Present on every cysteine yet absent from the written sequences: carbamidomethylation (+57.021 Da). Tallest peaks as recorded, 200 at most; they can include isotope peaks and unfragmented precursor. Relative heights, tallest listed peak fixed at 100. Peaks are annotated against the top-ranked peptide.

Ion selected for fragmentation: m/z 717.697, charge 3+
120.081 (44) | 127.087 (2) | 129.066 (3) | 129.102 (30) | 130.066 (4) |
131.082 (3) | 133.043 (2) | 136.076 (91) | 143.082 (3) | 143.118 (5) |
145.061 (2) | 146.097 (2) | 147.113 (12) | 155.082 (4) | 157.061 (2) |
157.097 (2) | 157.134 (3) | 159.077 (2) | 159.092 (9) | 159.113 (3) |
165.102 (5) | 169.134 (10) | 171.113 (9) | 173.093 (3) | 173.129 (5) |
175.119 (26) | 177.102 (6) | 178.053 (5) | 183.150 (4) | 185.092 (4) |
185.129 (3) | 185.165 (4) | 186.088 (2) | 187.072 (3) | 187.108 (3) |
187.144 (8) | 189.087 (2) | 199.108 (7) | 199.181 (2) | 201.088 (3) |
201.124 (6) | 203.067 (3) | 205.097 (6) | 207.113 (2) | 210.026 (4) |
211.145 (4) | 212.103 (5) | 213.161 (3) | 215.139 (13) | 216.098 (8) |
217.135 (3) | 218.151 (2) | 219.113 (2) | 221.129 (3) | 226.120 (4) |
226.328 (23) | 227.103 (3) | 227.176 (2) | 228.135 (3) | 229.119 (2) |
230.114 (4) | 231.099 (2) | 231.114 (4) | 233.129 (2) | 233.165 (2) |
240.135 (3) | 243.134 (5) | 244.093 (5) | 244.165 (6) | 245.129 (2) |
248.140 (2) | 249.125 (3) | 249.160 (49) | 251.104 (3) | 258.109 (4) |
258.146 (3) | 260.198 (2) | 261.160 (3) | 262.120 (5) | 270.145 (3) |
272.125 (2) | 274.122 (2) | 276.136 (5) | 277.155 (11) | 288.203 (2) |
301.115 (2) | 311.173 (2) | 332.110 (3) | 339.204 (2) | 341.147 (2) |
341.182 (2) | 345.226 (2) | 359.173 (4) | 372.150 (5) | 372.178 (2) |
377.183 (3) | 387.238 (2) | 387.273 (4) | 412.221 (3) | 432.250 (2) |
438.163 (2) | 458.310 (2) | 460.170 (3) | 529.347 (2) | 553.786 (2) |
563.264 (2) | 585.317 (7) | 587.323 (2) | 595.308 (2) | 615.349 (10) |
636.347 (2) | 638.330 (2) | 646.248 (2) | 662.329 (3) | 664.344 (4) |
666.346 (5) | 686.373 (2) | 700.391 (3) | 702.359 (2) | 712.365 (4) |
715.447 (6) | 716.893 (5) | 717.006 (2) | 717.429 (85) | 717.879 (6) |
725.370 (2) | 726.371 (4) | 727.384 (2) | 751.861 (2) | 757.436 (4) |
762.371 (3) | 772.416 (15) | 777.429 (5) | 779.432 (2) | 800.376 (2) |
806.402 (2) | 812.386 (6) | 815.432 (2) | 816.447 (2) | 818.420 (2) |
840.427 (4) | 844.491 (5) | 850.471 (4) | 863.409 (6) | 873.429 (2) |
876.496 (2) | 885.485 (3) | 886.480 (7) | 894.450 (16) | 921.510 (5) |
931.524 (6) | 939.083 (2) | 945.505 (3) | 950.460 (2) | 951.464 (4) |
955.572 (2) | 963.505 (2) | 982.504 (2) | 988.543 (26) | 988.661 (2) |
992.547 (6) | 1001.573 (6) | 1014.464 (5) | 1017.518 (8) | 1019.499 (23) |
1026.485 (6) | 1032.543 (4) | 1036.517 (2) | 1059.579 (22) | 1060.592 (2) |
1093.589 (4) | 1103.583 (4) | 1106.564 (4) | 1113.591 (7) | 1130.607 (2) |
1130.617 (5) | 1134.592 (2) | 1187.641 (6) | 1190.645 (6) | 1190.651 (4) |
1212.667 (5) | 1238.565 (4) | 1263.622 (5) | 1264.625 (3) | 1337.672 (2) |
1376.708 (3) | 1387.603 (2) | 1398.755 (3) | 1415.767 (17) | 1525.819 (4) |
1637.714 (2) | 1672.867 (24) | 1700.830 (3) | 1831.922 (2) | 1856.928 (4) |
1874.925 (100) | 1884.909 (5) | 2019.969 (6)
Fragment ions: 175.119: y1, 288.203: y2, 387.273: y3, 387.238: y6^2, 1001.573: y8, 1130.617: y9, 615.349: y10^2, 1415.767: y11, 772.416: y12^2, 1672.867: y13, 894.450: y14^2, 1874.925: y15, 1019.499: y16^2, 277.155: b2, 885.485: y7-NH3, 1113.591: y9-NH3, 1212.667: y10-NH3, 1525.819: y12-H2O, 1856.928: y15-H2O, 2019.969: y16-H2O, 249.160: a2, 185.165: internal VL-CO, 201.124: internal VE-CO, 203.067: internal SD, 213.161: internal VL, 229.119: internal VE, 230.114: internal EQ-CO, 231.099: internal TE, 251.104: internal YS, 258.109: internal EQ, 332.110: internal SDE, 460.170: internal SDEQ, 136.076: imm Y, 159.092: imm W
Shortlist:
  LYSDEQWVEVERTEVLR (prob. 99%)
Modified residues: none
Chemical formula: C95H147N25O32
Cleavages seen: 13 of 16
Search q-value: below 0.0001
Organism: Rattus norvegicus
Observed mass: 2150.069 Da
Order not fixed by the main ion series: V10-E11, R12-E14
Likely also present: NAIHDILVSSASGNSNELALK, charge 3, m/z 718.38; its peaks: 147.113: y1, 186.088: b2, 260.198: y2, 664.344: b6, 777.429: b7, 876.496: b8, 945.505: y9, 1376.708: y14

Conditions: This one is from Rattus norvegicus. Visual cortex homogenized in 8 M urea, reduced, alkylated, trypsin digested, C18 cleanup; nanoLC on PepMap Neo C18 with Orbitrap Exploris 480, positive mode, DDA (90 min gradient) and DIA (60 min, variable 8 m/z windows). The sample: strain: Brown Norway; material: visual cortex; treatment: orchiectomy. The peptides come from proteins digested with trypsin. MS used: Orbitrap Exploris 480.